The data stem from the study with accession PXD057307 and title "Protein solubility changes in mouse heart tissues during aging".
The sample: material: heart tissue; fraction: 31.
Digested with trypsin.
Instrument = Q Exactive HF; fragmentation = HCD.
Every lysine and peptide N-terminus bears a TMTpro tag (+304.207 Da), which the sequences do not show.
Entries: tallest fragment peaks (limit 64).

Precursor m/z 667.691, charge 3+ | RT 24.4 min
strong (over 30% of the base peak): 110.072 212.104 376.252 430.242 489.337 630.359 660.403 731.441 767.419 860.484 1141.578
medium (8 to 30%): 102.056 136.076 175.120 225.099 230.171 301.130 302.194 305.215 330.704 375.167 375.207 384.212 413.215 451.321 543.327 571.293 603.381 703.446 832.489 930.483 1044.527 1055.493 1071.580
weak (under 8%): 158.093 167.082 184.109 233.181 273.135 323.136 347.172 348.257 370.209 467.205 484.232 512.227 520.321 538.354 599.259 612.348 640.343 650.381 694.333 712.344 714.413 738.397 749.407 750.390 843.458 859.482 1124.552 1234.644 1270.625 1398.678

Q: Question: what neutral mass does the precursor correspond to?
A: Multiplying (m/z − 1.00728) by 3 gives a neutral mass of 2000.051 Da.

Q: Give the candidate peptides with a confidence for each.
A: ALNGAEPNYHSLPSAR
Confidence in the match: firm

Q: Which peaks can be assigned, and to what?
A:
immonium E 102.06
immonium H 110.07
immonium Y 136.08
y1-NH3 158.09
y1 175.12
internal PN-CO 184.11
internal PN 212.10
internal HS 225.10
internal YH-CO 273.14
internal YH 301.13
cleaved tag 305.22
a1 348.26
internal PNY 375.17
y7-H2O++ 375.21
b1 376.25
y7++ 384.21
y4-NH3 413.22
y4 430.24
b2 489.34
internal PNYH 512.23
y5 543.33
y10++ 571.29
internal PNYHS 599.26
b3 603.38
y6-H2O 612.35
y6 630.36
b4 660.40
a5 703.45
internal PNYHSL 712.34
b5-NH3 714.41
b5 731.44
y7-H2O 749.41
y7-NH3 750.39
y7 767.42
a6 832.49
b6-NH3 843.46
b6 860.48
y8 930.48
y9 1044.53
b8 1071.58
y10-NH3 1124.55
y10 1141.58
b9 1234.64
y11 1270.63
y13 1398.68